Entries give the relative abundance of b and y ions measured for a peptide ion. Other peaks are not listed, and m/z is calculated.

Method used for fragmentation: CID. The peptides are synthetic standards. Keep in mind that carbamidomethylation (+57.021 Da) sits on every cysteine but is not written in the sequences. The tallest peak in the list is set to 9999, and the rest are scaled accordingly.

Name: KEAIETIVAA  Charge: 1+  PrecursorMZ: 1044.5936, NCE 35
<peaks>
[442.266,1765] = b4
[571.309,2942] = b5
[672.356,2353] = b6
[785.440,9999] = b7
[787.456,588] = y8
[884.509,8822] = b8
[955.546,3530] = b9
</peaks>

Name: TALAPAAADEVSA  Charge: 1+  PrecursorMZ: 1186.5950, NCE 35
<peaks>
[525.303,300] = b6
[596.340,900] = b7
[662.299,500] = y7
[667.377,1000] = b8
[782.404,600] = b9
[830.389,6498] = y9
[901.426,2500] = y10
[911.447,2700] = b10
[1010.515,9999] = b11
[1014.510,800] = y11
[1097.547,6401] = b12
</peaks>

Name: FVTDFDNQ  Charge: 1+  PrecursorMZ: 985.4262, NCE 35
<peaks>
[348.192,200] = b3
[376.146,400] = y3
[463.219,1100] = b4
[523.215,2099] = y4
[610.287,4099] = b5
[638.242,1999] = y5
[725.314,8998] = b6
[739.289,8197] = y6
[838.358,300] = y7
[839.357,9999] = b7
</peaks>

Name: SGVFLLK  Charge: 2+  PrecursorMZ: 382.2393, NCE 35
<peaks>
[145.061,1600] = b2
[147.113,1200] = y1
[244.129,2800] = b3
[260.197,1200] = y2
[310.213,1899] = y5(2+)
[338.723,100] = y6(2+)
[373.281,3601] = y3
[391.198,200] = b4
[504.282,800] = b5
[520.349,9999] = y4
[617.366,1500] = b6
[619.418,4899] = y5
[676.439,1200] = y6
</peaks>

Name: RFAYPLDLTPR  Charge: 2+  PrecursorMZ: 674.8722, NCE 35
<peaks>
[272.172,300] = y2
[373.219,100] = y3
[486.303,7699] = y4
[487.769,1700] = y8(2+)
[538.277,400] = b4
[539.290,300] = b9(2+)
[601.330,200] = y5
[748.414,200] = b6
[811.467,600] = y7
[863.441,9999] = b7
[974.531,200] = y8
[976.525,400] = b8
[1045.568,400] = y9
[1077.573,900] = b9
[1174.625,100] = b10
[1192.636,900] = y10
</peaks>

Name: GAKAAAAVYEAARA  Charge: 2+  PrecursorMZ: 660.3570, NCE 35
<peaks>
[246.156,200] = y2
[257.161,300] = b3
[271.158,700] = b7(2+)
[317.193,600] = y3
[328.198,600] = b4
[388.230,1500] = y4
[399.235,1300] = b5
[402.224,200] = b9(2+)
[466.745,300] = b10(2+)
[470.272,2099] = b6
[496.762,100] = y10(2+)
[502.264,300] = b11(2+)
[517.273,1800] = y5
[537.783,300] = b12(2+)
[541.309,2099] = b7
[596.328,900] = y12(2+)
[615.833,6298] = b13(2+)
[631.846,300] = y13(2+)
[640.378,2400] = b8
[680.336,4699] = y6
[779.405,4399] = y7
[803.441,900] = b9
[850.442,7402] = y8
[921.479,9999] = y9
[932.484,1100] = b10
[992.516,3000] = y10
[1003.521,500] = b11
[1074.558,400] = b12
</peaks>

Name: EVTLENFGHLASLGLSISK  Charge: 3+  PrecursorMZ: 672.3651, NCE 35
<peaks>
[229.118,300] = b2
[234.145,300] = y2
[330.166,200] = b3
[347.229,300] = y3
[359.229,300] = y7(2+)
[402.745,600] = y8(2+)
[434.261,1200] = y4
[547.345,1600] = y5
[563.335,800] = y11(2+)
[570.788,400] = b10(2+)
[572.293,100] = b5
[591.846,2099] = y12(2+)
[604.366,7402] = y6
[606.306,1100] = b11(2+)
[649.822,600] = b12(2+)
[665.380,1300] = y13(2+)
[706.364,600] = b13(2+)
[717.451,1000] = y7
[722.401,6498] = y14(2+)
[734.875,500] = b14(2+)
[786.923,9999] = y15(2+)
[791.417,500] = b15(2+)
[804.483,3601] = y8
[834.933,300] = b16(2+)
[843.465,2400] = y16(2+)
[875.520,400] = y9
[893.989,8900] = y17(2+)
[934.991,300] = b18(2+)
</peaks>

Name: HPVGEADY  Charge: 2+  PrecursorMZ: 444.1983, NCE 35
<peaks>
[182.081,4799] = y1
[235.119,400] = b2
[297.108,1899] = y2
[334.187,300] = b3
[353.661,1100] = b7(2+)
[368.145,500] = y3
[520.251,1100] = b5
[554.209,300] = y5
[591.289,2500] = b6
[653.278,200] = y6
[706.315,9999] = b7
[750.330,500] = y7
</peaks>

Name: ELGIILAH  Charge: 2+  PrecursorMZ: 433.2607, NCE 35
<peaks>
[156.077,600] = y1
[227.114,900] = y2
[243.134,400] = b2
[312.197,400] = y6(2+)
[340.198,2099] = y3
[368.739,700] = y7(2+)
[413.239,600] = b4
[453.282,9999] = y4
[566.366,100] = y5
[623.388,1200] = y6
[710.445,100] = b7
</peaks>